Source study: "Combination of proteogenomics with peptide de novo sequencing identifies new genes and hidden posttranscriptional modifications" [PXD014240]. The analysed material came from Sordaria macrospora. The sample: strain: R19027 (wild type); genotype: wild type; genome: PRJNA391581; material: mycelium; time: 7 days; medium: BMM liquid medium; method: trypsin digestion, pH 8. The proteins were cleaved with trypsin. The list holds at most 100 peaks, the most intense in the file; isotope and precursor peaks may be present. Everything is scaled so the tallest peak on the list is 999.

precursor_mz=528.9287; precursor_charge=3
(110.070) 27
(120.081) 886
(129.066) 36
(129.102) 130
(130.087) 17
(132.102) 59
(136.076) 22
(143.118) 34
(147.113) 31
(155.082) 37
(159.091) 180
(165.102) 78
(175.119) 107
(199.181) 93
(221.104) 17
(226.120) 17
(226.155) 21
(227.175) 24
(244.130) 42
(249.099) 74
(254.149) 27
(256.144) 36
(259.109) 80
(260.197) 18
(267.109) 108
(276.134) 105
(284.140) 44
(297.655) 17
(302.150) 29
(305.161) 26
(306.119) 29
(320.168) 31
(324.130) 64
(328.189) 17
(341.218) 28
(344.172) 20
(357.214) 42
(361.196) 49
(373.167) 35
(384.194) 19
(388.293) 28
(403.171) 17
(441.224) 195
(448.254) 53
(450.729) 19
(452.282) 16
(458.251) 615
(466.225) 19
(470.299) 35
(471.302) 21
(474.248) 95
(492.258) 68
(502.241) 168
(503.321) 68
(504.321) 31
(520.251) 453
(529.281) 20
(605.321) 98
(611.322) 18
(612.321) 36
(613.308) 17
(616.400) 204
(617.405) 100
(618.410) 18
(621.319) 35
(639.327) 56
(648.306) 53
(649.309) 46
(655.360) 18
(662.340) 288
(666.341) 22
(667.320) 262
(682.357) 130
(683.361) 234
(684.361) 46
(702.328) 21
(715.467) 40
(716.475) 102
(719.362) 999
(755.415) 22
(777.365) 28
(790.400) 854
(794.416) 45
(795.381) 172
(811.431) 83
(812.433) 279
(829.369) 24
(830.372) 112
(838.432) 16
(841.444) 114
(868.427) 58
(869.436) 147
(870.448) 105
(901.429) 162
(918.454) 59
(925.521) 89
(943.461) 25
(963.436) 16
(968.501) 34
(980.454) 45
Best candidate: EHGPVFQAGGFPWR
Certainty: 0.99
Modifications: none; Formula: C75H101N21O18; Precursor mass error: +0.6 ppm; Cleavages seen: 11 of 13; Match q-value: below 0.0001; Protein match: ubiquitinyl hydrolase 1 (SMACR_02643, A0A8S9A397); Location: 90-103; Taxon: Sordaria macrospora; Order not fixed by the main ion series: E1-H2, P4-V5
Interpreted peaks: 175.119 is y1; 361.196 is y2; 458.251 is y3; 605.321 is y4; 662.340 is y5; 719.362 is y6; 790.400 is y7; 918.454 is y8; 267.109 is b2; 324.130 is b3; 520.251 is b5; 667.320 is b6; 795.381 is b7; 980.454 is b10; 344.172 is y2-NH3; 441.224 is y3-NH3; 702.328 is y6-NH3; 901.429 is y8-NH3; 249.099 is b2-H2O; 306.119 is b3-H2O; 403.171 is b4-H2O; 502.241 is b5-H2O; 777.365 is b7-H2O; 963.436 is b10-NH3; 492.258 is a5; 639.327 is a6; 129.066 is internal-AG; 155.082 is internal-GP; 254.149 is internal-GPV; 256.144 is internal-PW-CO; 276.134 is internal-FQ; 284.140 is internal-PW; 302.150 is internal-GFP; 110.070 is immonium H; 120.081 is immonium F; 159.091 is immonium W